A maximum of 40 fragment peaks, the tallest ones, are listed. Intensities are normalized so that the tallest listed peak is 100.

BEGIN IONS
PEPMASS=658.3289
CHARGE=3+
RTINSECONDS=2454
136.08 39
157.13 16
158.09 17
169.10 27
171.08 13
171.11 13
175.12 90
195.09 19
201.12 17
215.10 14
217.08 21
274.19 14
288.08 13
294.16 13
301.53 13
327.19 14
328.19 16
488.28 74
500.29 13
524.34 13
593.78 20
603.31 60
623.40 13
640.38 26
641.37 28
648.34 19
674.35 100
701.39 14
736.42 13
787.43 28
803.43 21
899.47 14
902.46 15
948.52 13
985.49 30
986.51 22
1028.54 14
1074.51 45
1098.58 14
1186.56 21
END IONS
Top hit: KVGHVNTYGDDLADALER
P(correct): 90%
Other possibilities: nothing close
PTMs: none | Chemical formula: C84H133N25O30 | Precursor error: -0.1 ppm | Share of listed intensity explained: 58% | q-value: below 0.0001 | Taxon: Streptomyces peucetius
Annotation:
| m/z | ion |
|---|---|
| 136.08 | Y immonium |
| 158.09 | y(1)-17 |
| 175.12 | y(1) |
| 195.09 | int. GH |
| 288.08 | int. GDD |
| 294.16 | int. VGH |
| 488.28 | y(4) |
| 593.78 | b(11)(2+) |
| 603.31 | y(5) |
| 674.35 | y(6) |
| 736.42 | b(7) |
| 787.43 | y(7) |
| 899.47 | b(8) |
| 902.46 | y(8) |
| 1074.51 | y(10) |
| 1186.56 | b(11) |

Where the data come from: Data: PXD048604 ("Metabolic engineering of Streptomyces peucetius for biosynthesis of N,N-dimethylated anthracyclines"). This one is from Streptomyces peucetius subsp. caesius. The digest was prepared with trypsin. Instrument: Q Exactive HF (fragmentation by HCD).